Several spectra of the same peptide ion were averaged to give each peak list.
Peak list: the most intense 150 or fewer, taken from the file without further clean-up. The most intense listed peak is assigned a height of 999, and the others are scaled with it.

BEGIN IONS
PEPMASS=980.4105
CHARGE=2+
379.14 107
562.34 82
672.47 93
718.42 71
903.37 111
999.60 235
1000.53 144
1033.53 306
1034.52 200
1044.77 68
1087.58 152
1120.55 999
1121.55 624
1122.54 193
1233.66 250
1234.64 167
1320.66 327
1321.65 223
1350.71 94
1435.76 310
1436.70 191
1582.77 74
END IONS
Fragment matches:
1033.53 → y9+
1120.55 → y10+ +S
1233.66 → y11+ +L
1320.66 → y12+ +S
1435.76 → y13+ +D
718.42 → y13++
1582.77 → y14+ +F
1087.58 → b9+
1034.52 → y9+ iso1
1121.55 → y10+ iso1
1234.64 → y11+ iso1
1321.65 → y12+ iso1
1436.70 → y13+ iso1
ID: DDFFDSLSC[Carbamidomethyl]NQIDNGGR - 0.90
Chemical formula: C80H118N24O32S | Calculated mass: 1958.8065 Da | Share of listed intensity explained: 78% | Bonds covered: 7 of 16 | Residues the ladder does not order: D1-F3, N10-R17

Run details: The specimen is from Zea mays. Peptide fragmentation: HCD. Expect fragment mass errors of up to 0.5 m/z.